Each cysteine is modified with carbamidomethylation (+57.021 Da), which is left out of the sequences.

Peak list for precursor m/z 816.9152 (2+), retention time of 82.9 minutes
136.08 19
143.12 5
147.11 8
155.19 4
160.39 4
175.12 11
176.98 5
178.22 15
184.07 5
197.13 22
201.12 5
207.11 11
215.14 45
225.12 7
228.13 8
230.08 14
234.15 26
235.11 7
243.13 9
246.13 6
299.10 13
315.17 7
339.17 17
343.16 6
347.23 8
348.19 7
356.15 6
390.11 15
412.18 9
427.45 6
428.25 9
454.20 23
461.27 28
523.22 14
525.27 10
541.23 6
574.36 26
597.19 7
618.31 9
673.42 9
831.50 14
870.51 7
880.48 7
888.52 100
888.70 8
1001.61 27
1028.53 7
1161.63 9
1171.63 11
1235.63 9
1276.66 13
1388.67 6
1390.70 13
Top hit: EINDCIGGTVLNISK
Certainty: confident
Could also be: nothing close
Modified residues: only the fixed ones; Chemical formula: C68H117N19O25S; Theoretical neutral mass: 1631.8189 Da; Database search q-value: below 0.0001; Source protein: Ribosomal L1 domain-containing protein 1 (RSL1D1, O76021); Position in protein: 193-207; Protein's organism: Homo sapiens; Precursor neutral mass: 1631.816 Da
Marked peaks:
y1	147.11
y2	234.15
y3	347.23
y4	461.27
y5	574.36
y6	673.42
y8	831.50
y9	888.52
y10	1001.61
y11	1161.63
y12	1276.66
y13	1390.70
b2	243.13
y9-H2O	870.51
b2-H2O	225.12
b3-H2O	339.17
b4-H2O	454.20
a2	215.14
internal TV	201.12
internal IN	228.13
internal ND	230.08
internal NIS	315.17
internal IND	343.16
internal NDC	390.11
internal TVLN	428.25

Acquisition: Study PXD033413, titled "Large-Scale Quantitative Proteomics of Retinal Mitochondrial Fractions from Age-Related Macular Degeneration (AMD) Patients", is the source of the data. Taxon: Homo sapiens. Sample details: material: retinal pigment epithelium, organelle-enriched fraction; clinical group: no AMD (Minnesota Grading System stage 1). The proteins underwent trypsin digestion. The instrument in this experiment was Orbitrap Fusion Lumos.